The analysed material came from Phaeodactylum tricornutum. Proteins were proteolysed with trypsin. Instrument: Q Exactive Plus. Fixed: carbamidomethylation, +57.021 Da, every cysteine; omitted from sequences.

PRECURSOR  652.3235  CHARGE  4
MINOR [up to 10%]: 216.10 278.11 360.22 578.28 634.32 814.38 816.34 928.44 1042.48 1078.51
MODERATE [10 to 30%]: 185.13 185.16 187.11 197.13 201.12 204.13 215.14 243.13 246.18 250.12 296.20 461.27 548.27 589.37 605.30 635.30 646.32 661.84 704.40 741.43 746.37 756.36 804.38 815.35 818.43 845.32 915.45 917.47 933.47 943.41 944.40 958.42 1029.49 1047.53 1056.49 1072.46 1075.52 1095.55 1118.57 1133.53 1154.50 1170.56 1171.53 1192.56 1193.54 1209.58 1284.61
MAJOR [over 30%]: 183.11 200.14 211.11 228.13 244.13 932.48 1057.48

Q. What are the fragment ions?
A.
| m/z | ion |
|---|---|
| 246.18 | y2 |
| 360.22 | y3 |
| 461.27 | y4 |
| 589.37 | y5 |
| 197.13 | y5+++ |
| 704.40 | y6 |
| 818.43 | y7 |
| 932.48 | y8 |
| 1095.55 | y9 |
| 548.27 | y9++ |
| 1209.58 | y10 |
| 605.30 | y10++ |
| 661.84 | y11++ |
| 1133.53 | y19++ |
| 228.13 | b2 |
| 815.35 | b7 |
| 1284.61 | b11 |
| 756.36 | b13++ |
| 915.45 | y8-NH3 |
| 1078.51 | y9-NH3 |
| 1192.56 | y10-NH3 |
| 211.11 | b2-NH3 |
| 200.14 | a2 |
| 215.14 | int(LE-CO) |
| 216.10 | int(TN) |
| 243.13 | int(LE) |
| 244.13 | int(DK) |
| 250.12 | int(NY-CO) |
| 278.11 | int(NY) |

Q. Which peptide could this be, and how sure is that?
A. LNLEDN(+0.98)DRDVVINYNNDKTNVK (probable)

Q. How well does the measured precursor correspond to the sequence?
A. Computed m/z 652.3228, giving +1.1 ppm error.

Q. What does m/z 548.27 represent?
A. The identity of the m/z 548.27 peak is y9++: the last 9 residues (YNNDKTNVK), charge 2+.